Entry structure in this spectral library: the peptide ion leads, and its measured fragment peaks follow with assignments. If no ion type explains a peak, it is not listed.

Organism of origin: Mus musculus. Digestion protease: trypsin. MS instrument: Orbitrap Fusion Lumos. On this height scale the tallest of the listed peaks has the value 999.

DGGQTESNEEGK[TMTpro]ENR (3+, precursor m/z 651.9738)
1366.690 999 y9+;
1596.781 827 y11+;
1495.732 568 y10+;
173.056 493 b2+;
907.529 475 y5+;
1036.572 363 y6+;
1279.658 321 y8+;
289.162 310 y2+;
230.077 274 b3+;
1477.719 251 y10-H2O+;
1165.615 237 y7+;
212.067 225 b3-H2O+;
186.087 182 int GQ;
145.061 182 a2+;
175.119 170 y1+;
1348.669 164 y9-H2O+;
213.087 106 int TE-H2O;
1147.602 88 y7-H2O+;
358.136 86 b4+;
418.205 86 y3+;
1579.758 83 y11-NH3+;
1262.631 82 y8-NH3+;
1707.811 80 y12-NH3+;
272.136 80 y2-NH3+;
243.109 64 int GGQ;
890.503 63 y5-NH3+;
231.098 60 int TE;
509.784 59 y6-H2O++;
1706.829 55 y12-H2O+;
442.157 54 b5-NH3+;
203.103 54 int TE-CO
P(correct): 99%